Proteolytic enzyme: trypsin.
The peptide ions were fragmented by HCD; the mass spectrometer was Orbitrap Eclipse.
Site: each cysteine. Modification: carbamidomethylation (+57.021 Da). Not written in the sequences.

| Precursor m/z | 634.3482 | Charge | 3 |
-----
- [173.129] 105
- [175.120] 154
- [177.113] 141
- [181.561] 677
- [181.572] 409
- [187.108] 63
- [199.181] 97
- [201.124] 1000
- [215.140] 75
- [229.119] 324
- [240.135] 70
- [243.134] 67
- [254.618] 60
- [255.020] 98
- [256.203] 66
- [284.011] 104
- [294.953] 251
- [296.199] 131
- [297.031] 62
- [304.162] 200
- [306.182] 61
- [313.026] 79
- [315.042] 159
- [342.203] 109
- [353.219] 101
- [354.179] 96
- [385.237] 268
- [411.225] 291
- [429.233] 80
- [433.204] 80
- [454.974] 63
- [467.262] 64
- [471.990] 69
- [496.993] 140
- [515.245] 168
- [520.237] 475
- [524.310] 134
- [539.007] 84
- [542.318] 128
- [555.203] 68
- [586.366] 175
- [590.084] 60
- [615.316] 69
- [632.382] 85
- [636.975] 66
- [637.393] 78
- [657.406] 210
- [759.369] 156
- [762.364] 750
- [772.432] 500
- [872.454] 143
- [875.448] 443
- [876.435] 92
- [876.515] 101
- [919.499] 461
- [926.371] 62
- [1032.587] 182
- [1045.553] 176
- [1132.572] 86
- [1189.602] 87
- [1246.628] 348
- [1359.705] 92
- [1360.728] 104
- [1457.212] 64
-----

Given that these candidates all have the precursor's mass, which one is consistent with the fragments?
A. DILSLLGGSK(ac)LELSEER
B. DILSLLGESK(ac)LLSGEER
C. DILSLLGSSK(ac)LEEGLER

The answer is A, DILSLLGGSK(ac)LELSEER.

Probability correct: 99%
Peaks accounted for: 175.120 (y1), 201.124 (a2), 215.140 (int LE-CO), 229.119 (b2), 243.134 (int LE), 304.162 (y2), 342.203 (b3), 411.225 (b4-H2O), 429.233 (b4), 433.204 (y3), 520.237 (y4), 524.310 (b5-H2O), 542.318 (b5), 615.316 (y5-H2O), 637.393 (b6-H2O), 762.364 (y6), 875.448 (y7), 1045.553 (y8), 1132.572 (y9), 1189.602 (y10), 1246.628 (y11), 1359.705 (y12)